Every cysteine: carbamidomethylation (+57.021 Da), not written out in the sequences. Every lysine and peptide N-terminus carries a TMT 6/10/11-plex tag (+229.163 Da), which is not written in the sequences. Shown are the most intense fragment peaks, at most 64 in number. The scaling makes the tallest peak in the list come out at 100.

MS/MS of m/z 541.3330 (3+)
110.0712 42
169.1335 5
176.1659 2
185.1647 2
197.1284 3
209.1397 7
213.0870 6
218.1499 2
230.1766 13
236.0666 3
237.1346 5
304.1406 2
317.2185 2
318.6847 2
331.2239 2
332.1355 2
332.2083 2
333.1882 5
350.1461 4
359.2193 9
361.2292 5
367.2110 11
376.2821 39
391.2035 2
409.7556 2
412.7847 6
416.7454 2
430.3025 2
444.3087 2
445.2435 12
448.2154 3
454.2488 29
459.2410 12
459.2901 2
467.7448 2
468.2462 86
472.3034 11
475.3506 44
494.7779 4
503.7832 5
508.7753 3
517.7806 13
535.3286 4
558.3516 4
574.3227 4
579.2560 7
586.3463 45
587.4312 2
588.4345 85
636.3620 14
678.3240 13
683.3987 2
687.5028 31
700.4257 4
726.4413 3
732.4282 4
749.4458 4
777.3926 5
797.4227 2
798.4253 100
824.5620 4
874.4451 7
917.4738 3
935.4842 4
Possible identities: {"ELNPDHVLVK": "secure, 99%"}
Mods: only the fixed ones
Molecular formula: C68[13C]8H126N16[15N]2O20
Monoisotopic mass: 1620.9605 Da
Error: +10.3 ppm
Backbone bonds with an ion: 9 of 9
Protein's organism: Escherichia coli
Termini: one end was not made by the enzyme
Residues whose order the peaks leave open: none
Ion assignments:
| m/z | ion |
|---|---|
| 110.0712 | imm(H) |
| 209.1397 | HV-CO internal |
| 213.0870 | PD internal |
| 237.1346 | HV internal |
| 331.2239 | a1 |
| 350.1461 | PDH internal |
| 359.2193 | b1 |
| 376.2821 | y1 |
| 412.7847 | y5²⁺ |
| 444.3087 | a2 |
| 459.2410 | b6-H2O²⁺ |
| 468.2462 | b6²⁺ |
| 472.3034 | b2 |
| 475.3506 | y2 |
| 508.7753 | b7-H2O²⁺ |
| 517.7806 | b7²⁺ |
| 535.3286 | parent-H2O³⁺ |
| 558.3516 | a3 |
| 574.3227 | b8²⁺ |
| 586.3463 | b3 |
| 588.4345 | y3 |
| 683.3987 | b4 |
| 687.5028 | y4 |
| 798.4253 | b5 |
| 824.5620 | y5 |
| 917.4738 | b6-H2O |
| 935.4842 | b6 |

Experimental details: The sample was prepared from Escherichia coli. Recorded for this sample: strain: DH5-alpha; material: cell lysate digest; medium: LB broth. The digest was prepared with trypsin. Peptides were fragmented with HCD and the spectra were recorded on Orbitrap Fusion.